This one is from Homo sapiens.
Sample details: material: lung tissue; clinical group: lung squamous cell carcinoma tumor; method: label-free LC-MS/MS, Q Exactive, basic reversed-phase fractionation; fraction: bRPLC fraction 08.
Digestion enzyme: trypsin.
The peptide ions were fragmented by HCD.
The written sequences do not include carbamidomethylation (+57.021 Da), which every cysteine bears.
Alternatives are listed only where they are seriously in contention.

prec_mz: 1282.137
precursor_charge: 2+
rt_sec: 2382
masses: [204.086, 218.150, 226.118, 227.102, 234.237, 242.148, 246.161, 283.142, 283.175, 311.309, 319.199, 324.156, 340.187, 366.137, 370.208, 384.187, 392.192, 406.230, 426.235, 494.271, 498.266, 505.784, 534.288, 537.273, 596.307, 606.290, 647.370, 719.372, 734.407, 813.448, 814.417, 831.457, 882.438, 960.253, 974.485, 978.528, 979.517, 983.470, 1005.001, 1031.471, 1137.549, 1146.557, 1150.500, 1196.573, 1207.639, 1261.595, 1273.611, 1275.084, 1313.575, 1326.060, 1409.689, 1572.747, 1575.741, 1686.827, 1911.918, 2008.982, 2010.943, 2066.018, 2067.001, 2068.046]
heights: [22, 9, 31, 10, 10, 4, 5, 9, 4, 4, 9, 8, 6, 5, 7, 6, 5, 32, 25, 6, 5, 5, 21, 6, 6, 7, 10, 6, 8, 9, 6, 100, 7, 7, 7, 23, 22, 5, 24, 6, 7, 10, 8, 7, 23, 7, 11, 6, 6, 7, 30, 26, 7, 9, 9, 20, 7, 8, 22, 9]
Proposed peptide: (+43.01)-KTPQGPPEIYSDTQFPSLQSTAK
Reliability: 0.99
PTMs: carbamylation on the N-terminus; Theoretical neutral mass: 2562.2602 Da; Cleavages seen: 16 of 22; Source protein: Protein CDV3 homolog (CDV3, Q9UKY7); Location: 181-203; Observed mass: 2562.259 Da; Stretches of unproven order: T2-P3, P7-I9, S11-D12, T13-Q14, A22-K23
Annotated peaks: 218.150 -> y(2), 226.118 -> internal PQ, 227.102 -> internal PE, 242.148 -> internal LQ, 283.142 -> internal PQG, 319.199 -> y(3), 324.156 -> internal PPE, 340.187 -> internal PEI, 370.208 -> b(3), 384.187 -> internal TPQG, 406.230 -> y(4), 426.235 -> internal PSLQ, 498.266 -> b(4), 534.288 -> y(5), 537.273 -> b(5)-18, 606.290 -> internal PQGPPE, 647.370 -> y(6), 734.407 -> y(7), 813.448 -> y(8)-18, 814.417 -> y(8)-17, 831.457 -> y(8), 974.485 -> b(9)-17, 978.528 -> y(9), 1005.001 -> y(18)^2, 1137.549 -> b(10)-17, 1196.573 -> y(22)^2, 1207.639 -> y(11), 1273.611 -> parent-17^2, 1409.689 -> y(13), 1572.747 -> y(14), 1911.918 -> y(17), 2008.982 -> y(18), 2066.018 -> y(19)